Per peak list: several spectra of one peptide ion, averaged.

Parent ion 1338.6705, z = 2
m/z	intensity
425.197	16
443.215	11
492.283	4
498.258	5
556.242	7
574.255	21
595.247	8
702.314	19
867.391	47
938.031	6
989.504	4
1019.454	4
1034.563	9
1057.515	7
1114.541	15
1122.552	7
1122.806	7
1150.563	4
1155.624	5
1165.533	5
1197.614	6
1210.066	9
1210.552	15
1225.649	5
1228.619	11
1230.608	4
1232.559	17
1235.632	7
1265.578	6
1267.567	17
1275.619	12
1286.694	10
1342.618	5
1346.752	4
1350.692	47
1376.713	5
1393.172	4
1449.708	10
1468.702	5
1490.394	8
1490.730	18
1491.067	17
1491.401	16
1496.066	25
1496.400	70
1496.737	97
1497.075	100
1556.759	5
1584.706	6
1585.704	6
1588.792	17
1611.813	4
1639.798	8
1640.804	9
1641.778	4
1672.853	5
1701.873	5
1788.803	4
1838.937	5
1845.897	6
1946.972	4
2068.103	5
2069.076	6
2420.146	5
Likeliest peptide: VEVLSAGADDYVTKPFHIEEVMAR
How sure: toss-up, 60%
Annotated peaks:
- 1114.541: y9-NH3
- 1150.563: b21²⁺
- 1228.619: y10
- 1701.873: y14-H2O

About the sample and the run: The sample originates from Escherichia coli. Fragmentation was done with HCD.